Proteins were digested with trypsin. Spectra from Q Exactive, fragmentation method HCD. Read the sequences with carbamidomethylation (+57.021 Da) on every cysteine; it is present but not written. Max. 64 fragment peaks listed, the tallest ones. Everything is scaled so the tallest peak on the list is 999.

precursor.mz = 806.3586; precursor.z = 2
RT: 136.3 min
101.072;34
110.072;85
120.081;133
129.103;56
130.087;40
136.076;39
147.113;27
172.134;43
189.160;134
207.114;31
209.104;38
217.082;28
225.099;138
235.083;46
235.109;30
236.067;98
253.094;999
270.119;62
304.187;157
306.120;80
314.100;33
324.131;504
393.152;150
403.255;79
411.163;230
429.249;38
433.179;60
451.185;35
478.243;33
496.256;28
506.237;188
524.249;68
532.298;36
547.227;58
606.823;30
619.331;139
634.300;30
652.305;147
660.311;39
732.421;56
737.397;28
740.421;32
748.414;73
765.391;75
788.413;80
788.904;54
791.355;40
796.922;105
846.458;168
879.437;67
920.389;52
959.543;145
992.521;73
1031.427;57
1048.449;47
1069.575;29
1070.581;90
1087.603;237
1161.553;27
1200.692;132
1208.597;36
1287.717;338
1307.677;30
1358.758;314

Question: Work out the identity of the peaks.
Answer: y2 at 270.119, y3 at 433.179, y4 at 547.227, y5 at 660.311, y6 at 791.355, y7 at 920.389, y8 at 1048.449, y9 at 1161.553, b2 at 235.109, b4 at 451.185, y2-NH3 at 253.094, y8-NH3 at 1031.427, a2 at 207.114, imm(Q) at 101.072, imm(H) at 110.072, imm(F) at 120.081, imm(Y) at 136.076

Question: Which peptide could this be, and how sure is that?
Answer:
  FSDTLQEMINYHN: confident, 99%

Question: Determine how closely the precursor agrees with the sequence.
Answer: Theoretical m/z = 806.3590, thus error = -0.5 ppm.